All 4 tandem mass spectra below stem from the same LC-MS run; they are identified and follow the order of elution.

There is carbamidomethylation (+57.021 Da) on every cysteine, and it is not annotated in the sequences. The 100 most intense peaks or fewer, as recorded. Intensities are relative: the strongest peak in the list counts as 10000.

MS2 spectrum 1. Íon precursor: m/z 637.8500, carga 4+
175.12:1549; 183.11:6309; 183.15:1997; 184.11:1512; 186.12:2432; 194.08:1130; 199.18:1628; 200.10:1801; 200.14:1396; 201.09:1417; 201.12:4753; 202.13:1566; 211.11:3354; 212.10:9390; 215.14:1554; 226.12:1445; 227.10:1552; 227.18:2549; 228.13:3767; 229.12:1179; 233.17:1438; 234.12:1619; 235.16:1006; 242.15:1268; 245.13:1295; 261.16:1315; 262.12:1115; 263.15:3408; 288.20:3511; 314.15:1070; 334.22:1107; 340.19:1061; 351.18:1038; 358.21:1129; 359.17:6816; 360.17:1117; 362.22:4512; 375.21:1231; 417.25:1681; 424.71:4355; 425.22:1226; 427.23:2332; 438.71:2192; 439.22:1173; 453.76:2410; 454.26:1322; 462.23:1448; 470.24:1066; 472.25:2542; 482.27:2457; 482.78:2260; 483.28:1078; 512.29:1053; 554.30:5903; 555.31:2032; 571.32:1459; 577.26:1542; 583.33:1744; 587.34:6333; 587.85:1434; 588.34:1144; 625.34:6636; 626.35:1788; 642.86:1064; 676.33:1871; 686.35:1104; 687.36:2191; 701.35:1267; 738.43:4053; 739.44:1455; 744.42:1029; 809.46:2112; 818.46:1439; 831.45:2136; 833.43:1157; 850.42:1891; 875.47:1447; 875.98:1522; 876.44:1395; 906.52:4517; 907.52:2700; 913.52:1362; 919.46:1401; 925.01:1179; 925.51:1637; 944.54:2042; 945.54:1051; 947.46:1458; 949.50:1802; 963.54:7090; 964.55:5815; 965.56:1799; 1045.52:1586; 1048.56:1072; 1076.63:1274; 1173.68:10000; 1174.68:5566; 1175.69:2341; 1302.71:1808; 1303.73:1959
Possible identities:
1) LNPNFLVDFGKEPLGPALAHELR via the M+1 peak | 90%
Explained intensity: 54%
Measured neutral mass: 2547.371 Da (M+1 peak)
Annotated peaks: 1173.68 y11+, 963.54 y9+, 359.17 PNF internal, 625.34 y5+, 587.34 y11++, 554.30 y4+, 964.55 y9+ 13C, 1174.68 y11+ 13C, 906.52 y8+, 738.43 y6+, 228.13 b2+, 288.20 y2+, 211.11 b2-NH3+, 907.52 y8+ 13C, 472.25 PNFL internal, 482.27 y9++, 453.76 y8++, 1175.69 y11+ 13C2, 482.78 y9++ 13C, 687.36 PNFLVD internal 13C, 809.46 y7+, 1302.71 y12+, 965.56 y9+ 13C2, 626.35 y5+ 13C, 417.25 y3+, 925.51 y17++ 13C, 175.12 y1+, 875.98 y16++ 13C, 571.32 PNFLV internal, 739.44 y6+ 13C, 462.23 FGKE internal, 875.47 y16++, 226.12 GPA internal, 587.85 y11++ 13C, 200.14 a2+, 454.26 y8++ 13C, 1076.63 y10+, 375.21 NFL internal, 925.01 y17++, 360.17 PNF internal 13C, 686.35 PNFLVD internal, 483.28 y9++ 13C2, 642.86 y12-H2O++, 340.19 EPL internal, 744.42 y14++

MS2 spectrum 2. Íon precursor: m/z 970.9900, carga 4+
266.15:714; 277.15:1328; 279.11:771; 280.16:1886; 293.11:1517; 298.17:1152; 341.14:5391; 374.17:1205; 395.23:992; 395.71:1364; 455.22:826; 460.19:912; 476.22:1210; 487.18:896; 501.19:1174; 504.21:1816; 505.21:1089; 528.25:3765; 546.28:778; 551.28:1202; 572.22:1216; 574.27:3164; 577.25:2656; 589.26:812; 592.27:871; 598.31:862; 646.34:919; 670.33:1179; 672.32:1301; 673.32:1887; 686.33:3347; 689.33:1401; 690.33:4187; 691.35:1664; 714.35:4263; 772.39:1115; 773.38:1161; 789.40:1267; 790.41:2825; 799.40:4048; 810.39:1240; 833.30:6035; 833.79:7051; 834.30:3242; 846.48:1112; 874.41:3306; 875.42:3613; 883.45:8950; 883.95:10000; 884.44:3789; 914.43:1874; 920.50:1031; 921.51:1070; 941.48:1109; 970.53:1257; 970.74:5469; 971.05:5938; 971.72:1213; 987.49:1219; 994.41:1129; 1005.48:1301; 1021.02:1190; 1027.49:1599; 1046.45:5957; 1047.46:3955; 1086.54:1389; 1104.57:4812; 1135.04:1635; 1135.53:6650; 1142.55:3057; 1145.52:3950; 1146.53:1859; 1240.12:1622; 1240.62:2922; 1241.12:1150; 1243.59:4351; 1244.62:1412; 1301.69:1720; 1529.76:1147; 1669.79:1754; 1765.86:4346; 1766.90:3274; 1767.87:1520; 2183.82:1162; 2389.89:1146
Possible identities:
1) TASGGAFVVSQVPSLPLPDQYPPSQITDLDATVHEDK via the M+1 peak | 90%
Explained intensity: 50%
Measured neutral mass: 3879.931 Da (M+1 peak)
Annotated peaks: 883.95 y16++ 13C, 883.45 y16++, 1135.53 y20++ 13C, 970.74 prec++++, 341.14 PDQ internal, 1104.57 b12+, 1243.59 y11+, 1765.86 y16+, 714.35 PLPDQY internal, 799.40 y7+, 528.25 y4+, 686.33 y18+++, 874.41 y16-H2O++, 574.27 b7-H2O+, 1142.55 y10+, 1240.62 y22++ 13C, 790.41 b9+, 673.32 b8-H2O+, 914.43 y8+, 691.35 b8+, 1135.04 y20++, 1240.12 y22++, 1027.49 y9+, 1086.54 b12-H2O+, 1005.48 b11+, 987.49 b11-H2O+, 374.17 b5+, 551.28 PLPDQ internal, 670.33 y12-NH3++, 1241.12 y22++ 13C2, 772.39 b9-H2O+, 395.23 PSLP internal, 592.27 b7+

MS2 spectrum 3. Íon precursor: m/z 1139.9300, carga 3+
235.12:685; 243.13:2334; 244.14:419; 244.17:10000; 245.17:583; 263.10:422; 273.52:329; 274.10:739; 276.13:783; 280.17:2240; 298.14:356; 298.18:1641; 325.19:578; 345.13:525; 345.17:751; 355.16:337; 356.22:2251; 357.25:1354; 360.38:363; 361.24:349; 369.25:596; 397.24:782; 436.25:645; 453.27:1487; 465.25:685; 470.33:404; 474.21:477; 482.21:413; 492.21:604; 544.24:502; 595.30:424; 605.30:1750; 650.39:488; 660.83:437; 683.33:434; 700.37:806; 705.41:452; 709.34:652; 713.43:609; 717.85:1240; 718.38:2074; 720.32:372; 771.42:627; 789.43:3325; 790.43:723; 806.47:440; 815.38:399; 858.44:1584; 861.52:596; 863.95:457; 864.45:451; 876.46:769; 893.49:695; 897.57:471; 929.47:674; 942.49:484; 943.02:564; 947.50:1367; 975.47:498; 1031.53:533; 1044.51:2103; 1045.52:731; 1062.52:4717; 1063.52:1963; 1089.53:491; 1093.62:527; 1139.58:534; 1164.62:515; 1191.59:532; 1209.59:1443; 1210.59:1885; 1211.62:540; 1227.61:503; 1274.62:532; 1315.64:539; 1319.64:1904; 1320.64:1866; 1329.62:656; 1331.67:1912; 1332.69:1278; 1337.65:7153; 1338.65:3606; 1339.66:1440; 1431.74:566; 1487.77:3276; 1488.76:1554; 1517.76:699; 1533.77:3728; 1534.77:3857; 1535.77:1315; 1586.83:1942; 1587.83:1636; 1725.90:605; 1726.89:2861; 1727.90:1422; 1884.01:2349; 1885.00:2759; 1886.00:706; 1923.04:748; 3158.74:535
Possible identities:
1) HPQELLASADFQPVPSIVGVNNNEFGWLIPK via the M+1 peak | 90%
Explained intensity: 79%
Measured neutral mass: 3416.768 Da (M+1 peak)
Annotated peaks: 244.17 y2+, 1337.65 b12+, 1062.52 b10+, 1534.77 b14+ 13C, 1533.77 b14+, 1338.65 b12+ 13C, 789.43 b7+, 1487.77 y13+, 1885.00 y17+ 13C, 1884.01 y17+, 243.13 EL internal, 356.22 ELL internal, 280.17 PSI-H2O internal, 1044.51 b10-H2O+, 718.38 b6+, 1063.52 b10+ 13C, 1586.83 y14+, 1331.67 y11+, 1319.64 b12-H2O+, 1210.59 b11+ 13C, 1320.64 b12-H2O+ 13C, 605.30 b5+, 298.18 PSI internal, 1587.83 y14+ 13C, 858.44 b8-H2O+, 1209.59 b11+, 1339.66 b12+ 13C2, 947.50 b9+, 357.25 y3+, 1535.77 b14+ 13C2, 1332.69 y11+ 13C, 717.85 b13++, 700.37 b6-H2O+, 276.13 FQ internal, 397.24 VPSI internal, 876.46 b8+, 345.17 b3-H2O+, 274.10 SAD internal, 1045.52 b10-H2O+ 13C, 790.43 b7+ 13C, 1886.00 y17+ 13C2, 235.12 b2+, 465.25 b9-H2O++, 929.47 b9-H2O+, 709.34 b13-NH3++, 771.42 b7-H2O+, 713.43 y6+, 492.21 b4+, 369.25 IVGV internal, 245.17 y2+ 13C, 325.19 QPV internal, 1191.59 b11-H2O+, 942.49 y17++, 474.21 b4-H2O+, 263.10 DF internal, 244.14 EL internal 13C, 470.33 y4+, 355.16 PQE internal

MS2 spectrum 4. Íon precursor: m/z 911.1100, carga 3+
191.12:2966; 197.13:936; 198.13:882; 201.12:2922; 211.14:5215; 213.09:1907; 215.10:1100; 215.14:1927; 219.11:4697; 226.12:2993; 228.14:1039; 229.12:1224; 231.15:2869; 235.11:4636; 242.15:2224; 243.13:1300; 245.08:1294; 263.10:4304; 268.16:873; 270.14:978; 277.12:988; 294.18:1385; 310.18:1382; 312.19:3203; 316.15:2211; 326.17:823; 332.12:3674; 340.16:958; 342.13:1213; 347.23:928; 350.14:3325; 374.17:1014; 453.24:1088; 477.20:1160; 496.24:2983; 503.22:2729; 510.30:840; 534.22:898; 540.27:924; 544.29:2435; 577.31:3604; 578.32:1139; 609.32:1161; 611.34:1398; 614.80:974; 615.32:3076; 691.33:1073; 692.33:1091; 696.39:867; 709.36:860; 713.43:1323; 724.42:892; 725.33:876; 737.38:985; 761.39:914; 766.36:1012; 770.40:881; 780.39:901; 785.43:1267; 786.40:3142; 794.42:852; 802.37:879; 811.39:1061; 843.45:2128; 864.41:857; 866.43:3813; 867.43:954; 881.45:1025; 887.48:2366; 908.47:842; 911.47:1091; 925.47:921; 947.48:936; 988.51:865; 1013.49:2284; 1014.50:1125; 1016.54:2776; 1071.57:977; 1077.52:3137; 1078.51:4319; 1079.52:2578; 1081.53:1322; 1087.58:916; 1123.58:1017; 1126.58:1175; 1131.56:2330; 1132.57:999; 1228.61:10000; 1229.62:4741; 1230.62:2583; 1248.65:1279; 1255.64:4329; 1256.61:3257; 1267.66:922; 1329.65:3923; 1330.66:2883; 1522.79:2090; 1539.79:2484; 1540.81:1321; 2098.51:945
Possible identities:
1) DFSLDLEADGQPLTPDEYLTYSLK via the M+1 peak | 90%
Explained intensity: 35%
Measured neutral mass: 2730.308 Da (M+1 peak)
Annotated peaks: 1228.61 y10+, 1229.62 y10+ 13C, 235.11 a2+, 263.10 b2+, 1329.65 y11+, 332.12 b3-H2O+, 350.14 b3+, 312.19 PLT internal, 1016.54 y8+, 1230.62 y10+ 13C2, 1539.79 y13+, 887.48 y7+, 1131.56 y9+, 316.15 SLD internal, 1522.79 y13-NH3+, 611.34 y5+, 294.18 PLT-H2O internal, 342.13 PDE internal, 692.33 b6+ 13C, 691.33 b6+, 614.80 y10++, 347.23 y3+, 761.39 y13-H2O++, 724.42 y6+, 770.40 y13++, 802.37 b7-H2O+, 510.30 y4+

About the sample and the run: Material from Homo sapiens was analysed. Experimental condition: material: colon mucosa biopsy (sigmoid); clinical group: ulcerative colitis (non-inflamed tissue); method: nanoLC C18, Q Exactive Plus, positive DDA, label-free. The peptides result from digestion with trypsin. Fragmented using HCD.